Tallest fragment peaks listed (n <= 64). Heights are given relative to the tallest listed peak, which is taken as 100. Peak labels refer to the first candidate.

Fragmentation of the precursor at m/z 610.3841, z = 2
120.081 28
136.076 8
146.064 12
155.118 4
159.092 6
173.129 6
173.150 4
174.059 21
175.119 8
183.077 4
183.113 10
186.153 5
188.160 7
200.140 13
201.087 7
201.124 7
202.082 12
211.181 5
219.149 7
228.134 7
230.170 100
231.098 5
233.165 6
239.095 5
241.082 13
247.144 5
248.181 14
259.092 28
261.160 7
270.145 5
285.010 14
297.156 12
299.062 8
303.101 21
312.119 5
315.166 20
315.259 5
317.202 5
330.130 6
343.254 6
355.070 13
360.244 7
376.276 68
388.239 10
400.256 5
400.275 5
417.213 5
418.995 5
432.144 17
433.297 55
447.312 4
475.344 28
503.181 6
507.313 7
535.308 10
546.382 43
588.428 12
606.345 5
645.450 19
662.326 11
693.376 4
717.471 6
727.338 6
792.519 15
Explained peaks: 376.276 = y1 +K[TMT6plex]; 433.297 = y2 +G; 546.382 = y3 +I; 645.450 = y4 +V; 792.519 = y5 +F; 201.124 = b2 +LS; 315.166 = b3 +N; 183.113 = b2-H2O; 297.156 = b3-H2O; 173.129 = a2; 120.081 = Imm-F; 230.170 = tag ion
Possible sequences:
1. LSNIFVIGK[TMT6plex], 0.99
PTMs: a TMT 6/10/11-plex tag on K9
Calculated monoisotopic mass: 1218.7539 Da
Precursor error: -0.2 ppm
Bonds covered: 7 of 8
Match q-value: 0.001
Order not shown by the fragments: L1-S2

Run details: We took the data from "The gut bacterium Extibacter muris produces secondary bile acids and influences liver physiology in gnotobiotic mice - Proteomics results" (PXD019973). This sample is of Mus musculus origin. Conditions of this sample: material: liver. Proteins were proteolysed with trypsin. Run on Q Exactive HF.